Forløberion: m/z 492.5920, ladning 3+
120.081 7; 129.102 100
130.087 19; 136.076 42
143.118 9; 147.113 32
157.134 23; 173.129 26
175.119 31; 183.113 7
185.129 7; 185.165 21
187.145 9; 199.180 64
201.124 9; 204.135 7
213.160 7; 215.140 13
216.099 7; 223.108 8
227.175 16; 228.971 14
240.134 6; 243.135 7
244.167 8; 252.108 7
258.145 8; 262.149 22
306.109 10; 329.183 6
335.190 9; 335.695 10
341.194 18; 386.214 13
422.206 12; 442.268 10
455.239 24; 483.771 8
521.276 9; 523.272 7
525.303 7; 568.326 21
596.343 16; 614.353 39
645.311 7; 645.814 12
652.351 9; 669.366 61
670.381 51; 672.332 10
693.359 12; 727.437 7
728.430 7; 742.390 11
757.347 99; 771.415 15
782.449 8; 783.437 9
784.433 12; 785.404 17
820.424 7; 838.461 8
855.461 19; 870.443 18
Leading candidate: RIQVDGNTAVAM(+15.99)GK (confidence 0.90)
PTMs: oxidation on M12
Calculated monoisotopic mass: 1474.7562 Da
Error: -1.4 ppm
Precursor neutral mass: 1474.754 Da
Residues whose order the peaks leave open: R1-G6, T8-A9, A11-M12
Explained peaks: y1-H2O 129.10 | b6 669.37 | y1 147.11 | y1-NH3 130.09 | y7 693.36 | y4 422.21 | y5 521.28 | b6²⁺ 335.19 | b6-NH3 652.35 | y2 204.14

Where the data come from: The sample: organism: Metallosphaera javensis and Candidatus Micrarchaeota ARM-1; material: whole cells; treatment: co-culture with symbiont ARM-1. The peptides result from digestion with trypsin. Data were collected with HCD fragmentation on Orbitrap Exploris 480.